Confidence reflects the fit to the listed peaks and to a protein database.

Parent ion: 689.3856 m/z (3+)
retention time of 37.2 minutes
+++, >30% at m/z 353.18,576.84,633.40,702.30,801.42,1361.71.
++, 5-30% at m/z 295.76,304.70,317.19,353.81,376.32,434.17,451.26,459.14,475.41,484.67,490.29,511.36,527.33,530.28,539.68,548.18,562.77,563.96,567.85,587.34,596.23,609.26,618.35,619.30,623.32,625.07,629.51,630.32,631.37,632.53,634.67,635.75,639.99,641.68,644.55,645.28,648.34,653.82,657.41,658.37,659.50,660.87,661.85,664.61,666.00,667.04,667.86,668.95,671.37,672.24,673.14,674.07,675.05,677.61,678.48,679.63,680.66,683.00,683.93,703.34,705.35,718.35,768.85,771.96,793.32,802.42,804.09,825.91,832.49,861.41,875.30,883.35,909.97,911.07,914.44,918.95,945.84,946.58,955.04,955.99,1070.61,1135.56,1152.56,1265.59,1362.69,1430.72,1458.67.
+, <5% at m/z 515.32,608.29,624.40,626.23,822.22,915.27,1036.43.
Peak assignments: 317.19 (y3 +AAR), 530.28 (y5 +NV), 631.37 (y6 +T), 702.30 (y7 +A), 801.42 (y8 +V), 914.44 (y9 +L), 1070.61 (y11 +GV), 609.26 (y12^2 +F), 1361.71 (y14 +GS), 434.17 (b2 +[+229.1629]-GF), 295.76 (b3^2 +R), 705.35 (b4 +N[+0.9840]), 353.18 (b4^2), 1152.56 (b9), 576.84 (b9^2), 1265.59 (b10 +L), 633.40 (b10^2), 683.00 (b11^2 +V), 718.35 (b12^2 +A), 768.85 (b13^2 +T), 825.91 (b14^2 +N), 911.07 (b16^2 +VA), 946.58 (b17^2 +A), 1036.43 (b8-NH3), 1135.56 (b9-NH3), 674.07 (b11-H2O^2), 527.33 (b8^2 or y11-NH3^2), 632.53 (y6 13C), 703.34 (y7 13C), 802.42 (y8 13C), 915.27 (y9 13C), 1362.69 (y14 13C)
Top hit: [+229.1629]-GFRN[+0.9840]GSFGVLVATNVAAR [98%]
Modifications: a TMT 6/10/11-plex tag on the N-terminus and deamidation on N4
Elemental formula: C89[13C]4H149N26[15N]O26
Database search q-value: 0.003
Protein's organism: Homo sapiens
Order not shown by the fragments: G1-F2, G5-S6, G8-V9

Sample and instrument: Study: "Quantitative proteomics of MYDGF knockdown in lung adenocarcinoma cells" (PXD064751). Derived from Homo sapiens. Protease for the digest: trypsin. Recorded with CID fragmentation (instrument: Orbitrap Fusion Lumos). MS2 resolution: low (0.5 m/z tolerance).